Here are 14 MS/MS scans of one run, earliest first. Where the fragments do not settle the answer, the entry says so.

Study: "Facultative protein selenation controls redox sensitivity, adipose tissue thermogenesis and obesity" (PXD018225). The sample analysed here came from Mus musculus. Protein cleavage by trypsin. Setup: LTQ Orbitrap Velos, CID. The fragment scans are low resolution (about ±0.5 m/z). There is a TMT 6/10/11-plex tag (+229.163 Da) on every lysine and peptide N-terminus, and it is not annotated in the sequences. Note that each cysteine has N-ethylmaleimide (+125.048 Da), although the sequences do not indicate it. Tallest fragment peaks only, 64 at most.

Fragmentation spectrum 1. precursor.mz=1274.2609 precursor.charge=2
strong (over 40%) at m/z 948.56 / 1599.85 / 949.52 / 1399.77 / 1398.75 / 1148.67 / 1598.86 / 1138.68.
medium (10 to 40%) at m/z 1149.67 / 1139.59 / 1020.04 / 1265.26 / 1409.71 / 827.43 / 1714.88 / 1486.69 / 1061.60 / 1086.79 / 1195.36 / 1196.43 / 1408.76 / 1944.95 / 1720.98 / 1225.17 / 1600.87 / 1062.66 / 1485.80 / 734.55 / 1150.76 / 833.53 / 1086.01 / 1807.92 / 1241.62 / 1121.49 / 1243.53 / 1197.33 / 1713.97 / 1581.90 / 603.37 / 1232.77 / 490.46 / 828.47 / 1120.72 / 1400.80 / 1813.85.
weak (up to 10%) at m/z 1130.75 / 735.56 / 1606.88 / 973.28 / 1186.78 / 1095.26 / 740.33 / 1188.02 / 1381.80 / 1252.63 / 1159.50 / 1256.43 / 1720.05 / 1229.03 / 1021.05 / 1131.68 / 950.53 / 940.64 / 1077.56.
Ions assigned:
603.37 y_3+
740.33 y_4+
827.43 y_5+
940.64 y_6+
1138.68 y_8+
1398.75 y_10+
1485.80 y_11+
1598.86 y_12+
1713.97 y_13+
734.55 b_2+
833.53 b_3+
948.56 b_4+
1061.60 b_5+
1148.67 b_6+
1408.76 b_8+
1606.88 b_10+
1720.05 b_11+
1381.80 y_10-NH3+
1581.90 y_12-NH3+
1130.75 b_6-H2O+
1120.72 a_6+
735.56 b_2+ isotope
828.47 y_5+ isotope
949.52 b_4+ isotope
1062.66 b_5+ isotope
1139.59 y_8+ isotope
1149.67 b_6+ isotope
1399.77 y_10+ isotope
Leading candidate: FKVDLSPYPTISHINK selected as M+1
Reliability: high, 99%

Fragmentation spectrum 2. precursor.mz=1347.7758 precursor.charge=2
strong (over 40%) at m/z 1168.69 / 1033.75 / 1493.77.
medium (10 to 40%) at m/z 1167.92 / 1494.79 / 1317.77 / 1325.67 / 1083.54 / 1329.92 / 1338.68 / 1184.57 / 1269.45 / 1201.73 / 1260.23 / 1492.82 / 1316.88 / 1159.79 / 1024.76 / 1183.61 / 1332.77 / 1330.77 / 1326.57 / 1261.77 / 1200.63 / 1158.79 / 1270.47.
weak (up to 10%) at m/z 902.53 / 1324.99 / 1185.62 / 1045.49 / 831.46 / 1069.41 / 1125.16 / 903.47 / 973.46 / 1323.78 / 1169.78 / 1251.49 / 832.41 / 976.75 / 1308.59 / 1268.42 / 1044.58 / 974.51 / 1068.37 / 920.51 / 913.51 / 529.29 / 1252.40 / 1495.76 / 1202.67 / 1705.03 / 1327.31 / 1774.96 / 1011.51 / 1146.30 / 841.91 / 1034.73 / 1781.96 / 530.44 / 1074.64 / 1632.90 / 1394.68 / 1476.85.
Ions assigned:
529.29 y_5+
913.51 y_9+
1184.57 y_12+
1493.77 y_15+
1024.76 y_21++
1068.37 y_22++
1167.92 y_24++
831.46 b_6+
902.53 b_7+
973.46 b_8+
1044.58 b_9+
1200.63 b_10+
1033.75 b_19++
1083.54 b_20++
1260.23 b_24++
1476.85 y_15-NH3+
1632.90 y_16-NH3+
1774.96 y_18-NH3+
1183.61 b_10-NH3+
1492.82 b_13-NH3+
1269.45 a_11+
1185.62 y_12+ isotope
1494.79 y_15+ isotope
Leading candidate: ESLSGQAAARPLVATVGLN[Deamidated]VPASVR selected as M+1
Reliability: medium, 75%
Lower-ranked matches: ESLSGQ[Deamidated]AAARPLVATVGLNVPASVR selected as M+1 (very low, 10%)

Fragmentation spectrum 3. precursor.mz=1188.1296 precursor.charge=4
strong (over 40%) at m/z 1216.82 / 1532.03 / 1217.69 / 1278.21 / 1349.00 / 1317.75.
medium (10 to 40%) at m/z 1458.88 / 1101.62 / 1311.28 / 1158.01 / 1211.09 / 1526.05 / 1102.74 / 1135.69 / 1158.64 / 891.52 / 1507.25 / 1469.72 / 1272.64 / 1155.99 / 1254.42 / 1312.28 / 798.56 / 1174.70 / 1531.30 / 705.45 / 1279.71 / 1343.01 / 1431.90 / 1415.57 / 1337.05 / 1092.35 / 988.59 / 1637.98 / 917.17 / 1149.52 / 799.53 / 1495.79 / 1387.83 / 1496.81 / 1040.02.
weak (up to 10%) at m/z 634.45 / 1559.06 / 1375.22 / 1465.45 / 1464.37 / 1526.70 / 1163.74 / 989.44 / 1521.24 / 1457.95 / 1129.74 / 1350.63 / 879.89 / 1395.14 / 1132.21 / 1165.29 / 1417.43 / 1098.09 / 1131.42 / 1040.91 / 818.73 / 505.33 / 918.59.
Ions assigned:
505.33 y_2+
634.45 y_3+
705.45 y_4+
818.73 y_5+
988.59 y_7+
1101.62 y_8+
1216.82 y_9+
1337.05 y_17++
1559.06 y_21++
1165.29 y_25+++
1317.75 y_29+++
1431.90 y_32+++
1469.72 y_33+++
798.56 b_5+
1395.14 b_21++
1637.98 b_23++
1278.21 b_28+++
1311.28 b_29+++
1349.00 b_30+++
1415.57 b_32+++
799.53 b_5+ isotope
989.44 y_7+ isotope
1102.74 y_8+ isotope
Leading candidate: IINLDNESQTTSSSNNEKPEQEKEEDIAVLAEEK selected as M+1
Reliability: medium, 70%
Lower-ranked matches: IINLDNESQTTSSSNNEKPEQ[Deamidated]EKEEDIAVLAEEK (very low, 5%)

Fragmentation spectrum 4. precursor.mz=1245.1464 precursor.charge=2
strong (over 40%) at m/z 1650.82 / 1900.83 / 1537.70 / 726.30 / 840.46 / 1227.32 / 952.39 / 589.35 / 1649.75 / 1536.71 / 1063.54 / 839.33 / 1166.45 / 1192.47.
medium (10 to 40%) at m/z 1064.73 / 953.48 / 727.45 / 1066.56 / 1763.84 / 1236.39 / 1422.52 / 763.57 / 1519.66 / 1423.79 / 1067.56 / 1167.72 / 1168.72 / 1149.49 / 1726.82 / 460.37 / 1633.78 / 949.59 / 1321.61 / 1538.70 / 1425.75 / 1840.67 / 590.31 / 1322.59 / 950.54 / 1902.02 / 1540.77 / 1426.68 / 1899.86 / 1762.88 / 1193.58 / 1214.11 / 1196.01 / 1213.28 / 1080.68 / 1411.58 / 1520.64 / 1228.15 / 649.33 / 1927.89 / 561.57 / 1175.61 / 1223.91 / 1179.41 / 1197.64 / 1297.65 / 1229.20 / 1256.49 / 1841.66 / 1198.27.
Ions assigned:
649.33 y_3+
763.57 y_4+
949.59 y_5+
1063.54 y_6+
1192.47 y_7+
1321.61 y_8+
1422.52 y_9+
1536.71 y_10+
1649.75 y_11+
1762.88 y_12+
1899.86 y_13+
460.37 b_2+
589.35 b_3+
726.30 b_4+
839.33 b_5+
952.39 b_6+
1066.56 b_7+
1167.72 b_8+
1425.75 b_10+
1175.61 y_7-NH3+
1519.66 y_10-NH3+
1149.49 b_8-H2O+
1236.39 parent-NH3++
590.31 b_3+ isotope
1064.73 y_6+ isotope
1067.56 b_7+ isotope
1193.58 y_7+ isotope
1322.59 y_8+ isotope
1426.68 b_10+ isotope
1520.64 y_10-NH3+ isotope
Leading candidate: MVEHILNTEENWNSWK selected as M+1
Reliability: fairly high, 95%

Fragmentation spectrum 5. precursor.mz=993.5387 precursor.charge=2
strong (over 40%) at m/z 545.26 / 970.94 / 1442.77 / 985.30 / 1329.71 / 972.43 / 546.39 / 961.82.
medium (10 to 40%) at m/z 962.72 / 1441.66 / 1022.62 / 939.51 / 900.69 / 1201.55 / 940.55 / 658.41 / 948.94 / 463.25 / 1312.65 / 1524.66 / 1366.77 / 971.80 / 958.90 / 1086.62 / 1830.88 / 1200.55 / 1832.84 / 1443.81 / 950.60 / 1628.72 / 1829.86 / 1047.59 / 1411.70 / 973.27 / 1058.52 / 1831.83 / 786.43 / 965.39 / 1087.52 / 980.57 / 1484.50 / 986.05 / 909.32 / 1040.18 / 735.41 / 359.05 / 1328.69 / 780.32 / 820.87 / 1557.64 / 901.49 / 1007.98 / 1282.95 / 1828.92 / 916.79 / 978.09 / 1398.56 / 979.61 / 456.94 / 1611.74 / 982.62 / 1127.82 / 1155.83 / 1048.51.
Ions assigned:
463.25 y_2+
939.51 y_6+
1086.62 y_7+
1200.55 y_8+
1328.69 y_9+
1441.66 y_10+
359.05 b_1+
545.26 b_3+
658.41 b_4+
786.43 b_5+
1047.59 b_7+
546.39 b_3+ isotope
1048.51 b_7+ isotope
1087.52 y_7+ isotope
Leading candidate: EADIQNFTS[Formyl]FISK
Reliability: low, 55%
Lower-ranked matches: EADIQNFT[Formyl]SFISK (very low, 30%)

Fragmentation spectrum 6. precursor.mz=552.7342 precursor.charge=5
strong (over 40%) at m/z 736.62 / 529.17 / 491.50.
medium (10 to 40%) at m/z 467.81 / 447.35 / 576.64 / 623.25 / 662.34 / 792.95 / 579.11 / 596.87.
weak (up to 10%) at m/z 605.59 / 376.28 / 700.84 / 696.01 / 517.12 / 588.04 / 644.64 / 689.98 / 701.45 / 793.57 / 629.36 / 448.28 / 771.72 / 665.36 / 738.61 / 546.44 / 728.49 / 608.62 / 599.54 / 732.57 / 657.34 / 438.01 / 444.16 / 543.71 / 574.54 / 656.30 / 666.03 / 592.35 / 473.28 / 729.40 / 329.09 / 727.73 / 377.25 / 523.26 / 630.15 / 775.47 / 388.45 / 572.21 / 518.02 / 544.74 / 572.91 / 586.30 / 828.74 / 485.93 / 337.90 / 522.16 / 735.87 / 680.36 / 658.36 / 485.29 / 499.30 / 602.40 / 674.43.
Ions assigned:
376.28 y_1+
447.35 y_2+
546.44 y_3+
588.04 y_10++
644.64 y_11++
736.62 b_10++
792.95 b_11++
579.11 y_10-H2O++
377.25 y_1+ isotope
448.28 y_2+ isotope
Leading candidate: SKLEDIANAALAASAVTQVAK selected as M+1
Reliability: high, 99%

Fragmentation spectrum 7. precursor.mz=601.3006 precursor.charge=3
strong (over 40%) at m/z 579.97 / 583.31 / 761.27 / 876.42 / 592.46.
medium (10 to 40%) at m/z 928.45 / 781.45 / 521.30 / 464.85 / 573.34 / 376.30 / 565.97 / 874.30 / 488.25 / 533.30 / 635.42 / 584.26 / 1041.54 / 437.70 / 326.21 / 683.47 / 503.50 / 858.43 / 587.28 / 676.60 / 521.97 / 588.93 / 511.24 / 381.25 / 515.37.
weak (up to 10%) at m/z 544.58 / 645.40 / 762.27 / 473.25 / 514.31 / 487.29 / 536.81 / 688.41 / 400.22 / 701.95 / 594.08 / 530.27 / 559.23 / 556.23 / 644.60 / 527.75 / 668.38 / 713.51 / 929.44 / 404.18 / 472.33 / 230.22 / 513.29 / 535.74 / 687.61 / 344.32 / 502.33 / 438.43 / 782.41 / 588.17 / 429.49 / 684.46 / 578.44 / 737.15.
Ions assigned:
404.18 y_3+
533.30 y_4+
761.27 y_5+
381.25 y_5++
874.30 y_6+
437.70 y_6++
511.24 y_7++
668.38 b_3+
781.45 b_4+
928.45 b_5+
464.85 b_5++
1041.54 b_6+
521.30 b_6++
635.42 b_7++
502.33 y_7-H2O++
762.27 y_5+ isotope
782.41 b_4+ isotope
929.44 b_5+ isotope
Leading candidate: LPCIFICENN[Deamidated]R
Reliability: fairly high, 85%
Lower-ranked matches: LPCIFICEN[Deamidated]NR (very low, 10%)

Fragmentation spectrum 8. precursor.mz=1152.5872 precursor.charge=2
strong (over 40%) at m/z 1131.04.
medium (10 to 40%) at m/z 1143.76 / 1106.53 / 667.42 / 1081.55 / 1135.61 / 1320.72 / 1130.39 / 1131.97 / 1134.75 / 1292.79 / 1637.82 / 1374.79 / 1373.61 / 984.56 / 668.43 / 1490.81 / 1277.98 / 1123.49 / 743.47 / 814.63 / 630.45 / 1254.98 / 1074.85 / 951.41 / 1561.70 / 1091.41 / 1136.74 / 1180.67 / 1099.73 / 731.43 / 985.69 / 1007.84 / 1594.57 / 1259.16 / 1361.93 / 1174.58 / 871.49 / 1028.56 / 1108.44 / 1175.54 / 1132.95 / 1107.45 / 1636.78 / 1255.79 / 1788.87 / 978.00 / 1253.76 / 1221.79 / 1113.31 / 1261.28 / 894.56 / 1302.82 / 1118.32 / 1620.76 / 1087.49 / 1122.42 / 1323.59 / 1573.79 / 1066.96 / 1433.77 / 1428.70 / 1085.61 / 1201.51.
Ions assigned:
667.42 y_4+
1180.67 y_9+
1374.79 y_11+
894.56 y_16++
1123.49 b_10+
1636.78 b_15+
1433.77 b_13-H2O+
1106.53 b_10-NH3+ or y_8-NH3+
Leading candidate: DGNPGSDGPPGRDGQPGHK selected as M+1
Reliability: low, 55%

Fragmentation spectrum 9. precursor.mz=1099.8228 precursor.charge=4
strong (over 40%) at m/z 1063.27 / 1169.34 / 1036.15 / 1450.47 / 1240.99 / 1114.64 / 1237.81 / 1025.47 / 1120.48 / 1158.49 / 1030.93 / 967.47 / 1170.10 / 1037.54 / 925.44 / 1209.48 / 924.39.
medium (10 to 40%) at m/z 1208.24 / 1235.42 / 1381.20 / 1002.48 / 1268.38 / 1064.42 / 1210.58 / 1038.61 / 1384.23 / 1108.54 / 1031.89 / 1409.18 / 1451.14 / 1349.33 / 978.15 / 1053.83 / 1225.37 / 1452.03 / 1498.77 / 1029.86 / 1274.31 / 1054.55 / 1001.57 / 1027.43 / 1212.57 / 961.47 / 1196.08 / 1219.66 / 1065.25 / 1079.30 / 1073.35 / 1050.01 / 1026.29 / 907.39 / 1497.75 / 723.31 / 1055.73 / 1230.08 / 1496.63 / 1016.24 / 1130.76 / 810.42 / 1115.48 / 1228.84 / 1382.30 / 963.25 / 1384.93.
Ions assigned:
723.31 y_6+
810.42 y_7+
924.39 y_8+
1037.54 y_9+
1108.54 y_10+
1209.48 y_11+
1054.55 y_20++
1409.18 y_26++
1025.47 b_27+++
1063.27 b_28+++
1120.48 b_30+++
1384.23 b_37+++
907.39 y_8-NH3+
978.15 b_25+++ or y_27+++
1038.61 y_9+ isotope
1210.58 y_11+ isotope
Leading candidate: AALPSHVVTMLDNFPTNLHPMSQLSAAITALNSESNFAR selected as M+1
Reliability: fairly high, 85%

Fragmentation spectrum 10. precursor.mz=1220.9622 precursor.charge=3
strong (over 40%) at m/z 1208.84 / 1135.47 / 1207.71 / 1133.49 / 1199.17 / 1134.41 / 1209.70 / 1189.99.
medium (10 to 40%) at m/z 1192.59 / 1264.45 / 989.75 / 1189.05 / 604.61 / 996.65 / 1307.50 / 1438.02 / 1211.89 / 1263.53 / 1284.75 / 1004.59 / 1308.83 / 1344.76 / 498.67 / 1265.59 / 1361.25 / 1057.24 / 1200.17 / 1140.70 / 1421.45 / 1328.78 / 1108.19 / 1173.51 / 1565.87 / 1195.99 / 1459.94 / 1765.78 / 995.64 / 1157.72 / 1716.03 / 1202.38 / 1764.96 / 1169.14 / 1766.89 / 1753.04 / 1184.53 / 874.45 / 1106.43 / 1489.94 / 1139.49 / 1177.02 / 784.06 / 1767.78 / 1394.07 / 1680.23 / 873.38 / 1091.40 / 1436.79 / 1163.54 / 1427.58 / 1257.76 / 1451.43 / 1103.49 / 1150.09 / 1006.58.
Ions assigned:
995.64 y_4+
1207.71 y_6+
604.61 y_6++
1764.96 y_11+
1263.53 y_18++
873.38 b_5+
1004.59 b_6+
1133.49 b_7+
1177.02 b_18++
1134.41 b_7+ isotope
Leading candidate: AMFYMMEPSETAFQTVEEVPDYVKK selected as M+3
Reliability: medium, 80%

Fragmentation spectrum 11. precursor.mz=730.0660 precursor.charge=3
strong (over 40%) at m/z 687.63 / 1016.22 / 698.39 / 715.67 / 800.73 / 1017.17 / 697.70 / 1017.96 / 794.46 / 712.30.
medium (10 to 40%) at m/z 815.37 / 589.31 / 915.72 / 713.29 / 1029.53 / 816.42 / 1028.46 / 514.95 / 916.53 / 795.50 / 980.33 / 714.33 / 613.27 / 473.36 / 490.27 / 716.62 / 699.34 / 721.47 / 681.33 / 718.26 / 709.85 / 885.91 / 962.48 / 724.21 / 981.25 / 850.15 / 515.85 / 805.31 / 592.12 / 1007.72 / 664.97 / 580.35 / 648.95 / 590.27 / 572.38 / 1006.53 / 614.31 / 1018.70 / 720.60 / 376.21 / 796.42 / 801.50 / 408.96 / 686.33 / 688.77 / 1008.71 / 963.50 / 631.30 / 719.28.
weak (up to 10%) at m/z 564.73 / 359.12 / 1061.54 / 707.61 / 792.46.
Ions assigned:
376.21 y_1+
580.35 y_3+
681.33 y_4+
794.46 y_5+
1028.46 y_7+
514.95 y_7++
687.63 y_10++
800.73 y_12++
850.15 y_13++
915.72 y_14++
490.27 b_2+
589.31 b_3+
686.33 b_4+
815.37 b_5+
962.48 b_6+
1061.54 b_7+
697.70 b_10++
724.21 parent-H2O+++
590.27 b_3+ isotope
795.50 y_5+ isotope
963.50 b_6+ isotope
Leading candidate: EMVPEFVVPDLTGFK + a sodium ion in place of a proton (+21.982 Da) (site open)
Reliability: fairly high, 90%

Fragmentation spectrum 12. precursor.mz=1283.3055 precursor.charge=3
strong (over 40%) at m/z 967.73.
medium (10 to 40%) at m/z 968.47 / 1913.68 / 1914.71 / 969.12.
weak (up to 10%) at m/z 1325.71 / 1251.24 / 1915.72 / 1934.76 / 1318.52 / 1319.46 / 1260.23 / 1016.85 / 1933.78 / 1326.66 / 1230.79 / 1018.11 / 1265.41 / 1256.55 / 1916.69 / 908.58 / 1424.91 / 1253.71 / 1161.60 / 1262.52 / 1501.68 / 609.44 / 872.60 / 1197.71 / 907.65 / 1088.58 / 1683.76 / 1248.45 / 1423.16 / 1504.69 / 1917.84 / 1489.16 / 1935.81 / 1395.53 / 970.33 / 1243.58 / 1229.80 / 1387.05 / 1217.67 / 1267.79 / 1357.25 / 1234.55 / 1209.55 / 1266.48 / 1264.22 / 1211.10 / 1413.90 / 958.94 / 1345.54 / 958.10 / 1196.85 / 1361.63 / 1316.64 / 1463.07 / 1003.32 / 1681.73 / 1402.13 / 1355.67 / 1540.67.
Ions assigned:
1325.71 y_11+
1424.91 y_12+
967.73 y_16++
1016.85 y_17++
1265.41 y_22++
1501.68 y_27++
1318.52 b_11+
1913.68 b_17+
1319.46 b_11+ isotope
1326.66 y_11+ isotope
1914.71 b_17+ isotope
Leading candidate: DEQDGASADAEPWAAAVPPEWVPIIQQDIQSQR selected as M+1
Reliability: fairly high, 90%

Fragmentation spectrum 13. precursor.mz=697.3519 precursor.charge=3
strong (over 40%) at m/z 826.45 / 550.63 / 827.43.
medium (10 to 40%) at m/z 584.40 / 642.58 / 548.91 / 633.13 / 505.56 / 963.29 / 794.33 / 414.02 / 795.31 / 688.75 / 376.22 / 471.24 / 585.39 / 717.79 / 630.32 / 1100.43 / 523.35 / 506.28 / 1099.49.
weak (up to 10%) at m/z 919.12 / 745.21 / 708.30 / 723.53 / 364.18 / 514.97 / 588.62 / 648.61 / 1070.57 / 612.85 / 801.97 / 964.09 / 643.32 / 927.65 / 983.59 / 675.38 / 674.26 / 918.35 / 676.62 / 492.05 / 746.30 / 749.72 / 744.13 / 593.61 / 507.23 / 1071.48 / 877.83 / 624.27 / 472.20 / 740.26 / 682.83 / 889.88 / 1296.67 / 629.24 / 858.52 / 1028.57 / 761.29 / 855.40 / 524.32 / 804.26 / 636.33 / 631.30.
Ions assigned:
471.24 y_4+
794.33 y_7+
630.32 b_4+
826.45 b_6+
1070.57 b_8+
584.40 b_9++
1296.67 b_10+
927.65 b_15++
963.29 b_16++
631.30 b_4+ isotope
827.43 b_6+ isotope
1071.48 b_8+ isotope
Leading candidate: DVGEPVPFPEPPESFAF
Reliability: fairly high, 90%

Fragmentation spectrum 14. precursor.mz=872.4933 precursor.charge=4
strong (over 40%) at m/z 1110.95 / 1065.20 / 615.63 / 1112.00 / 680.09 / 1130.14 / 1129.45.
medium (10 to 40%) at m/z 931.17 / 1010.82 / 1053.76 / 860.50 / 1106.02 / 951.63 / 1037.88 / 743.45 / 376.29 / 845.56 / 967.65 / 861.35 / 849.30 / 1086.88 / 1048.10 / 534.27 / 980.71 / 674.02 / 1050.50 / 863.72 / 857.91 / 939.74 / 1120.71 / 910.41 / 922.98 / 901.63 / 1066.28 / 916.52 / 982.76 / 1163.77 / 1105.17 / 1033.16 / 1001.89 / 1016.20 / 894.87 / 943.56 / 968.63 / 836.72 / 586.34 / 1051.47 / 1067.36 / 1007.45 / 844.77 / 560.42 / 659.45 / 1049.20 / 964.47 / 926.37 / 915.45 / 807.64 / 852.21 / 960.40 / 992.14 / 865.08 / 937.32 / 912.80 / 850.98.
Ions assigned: none made
Leading candidate: not identified